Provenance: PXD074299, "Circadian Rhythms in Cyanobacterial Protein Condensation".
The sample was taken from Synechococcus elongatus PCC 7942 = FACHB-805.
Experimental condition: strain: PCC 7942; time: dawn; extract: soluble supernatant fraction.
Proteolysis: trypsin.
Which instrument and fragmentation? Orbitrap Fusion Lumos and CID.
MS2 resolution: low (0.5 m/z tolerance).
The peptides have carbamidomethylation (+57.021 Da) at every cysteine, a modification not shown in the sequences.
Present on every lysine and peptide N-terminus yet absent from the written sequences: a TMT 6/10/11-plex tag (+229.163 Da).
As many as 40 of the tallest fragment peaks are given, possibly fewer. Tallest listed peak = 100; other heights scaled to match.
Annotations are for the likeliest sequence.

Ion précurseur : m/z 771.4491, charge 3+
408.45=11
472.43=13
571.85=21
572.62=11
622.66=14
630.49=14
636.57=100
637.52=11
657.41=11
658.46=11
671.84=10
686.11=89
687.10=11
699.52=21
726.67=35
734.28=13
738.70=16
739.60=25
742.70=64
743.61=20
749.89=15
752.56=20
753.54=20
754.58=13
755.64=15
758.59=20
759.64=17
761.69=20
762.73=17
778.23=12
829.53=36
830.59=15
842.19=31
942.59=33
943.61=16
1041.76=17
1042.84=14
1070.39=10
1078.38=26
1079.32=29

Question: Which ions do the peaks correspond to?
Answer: 630.49 (y(5)), 758.59 (y(6) +Q), 829.53 (y(7) +A), 942.59 (y(8) +L), 1041.76 (y(9) +V), 749.89 (y(13)++), 408.45 (b(3)++ +VKE), 571.85 (b(6)++ +QAQ), 636.57 (b(7)++ +E), 686.11 (b(8)++ +V), 742.70 (b(9)++ +L), 778.23 (b(10)++ +A), 842.19 (b(11)++ +Q), 830.59 (y(7) 13C), 1042.84 (y(9) 13C)

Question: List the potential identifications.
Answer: VKEQAQEVLAQVQEVR
Confidence: very high, 99%

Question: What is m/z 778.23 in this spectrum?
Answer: Ion: b(10)++. m/z: 778.23. Corresponds to the first 10 residues (VKEQAQEVLA), charge 2+.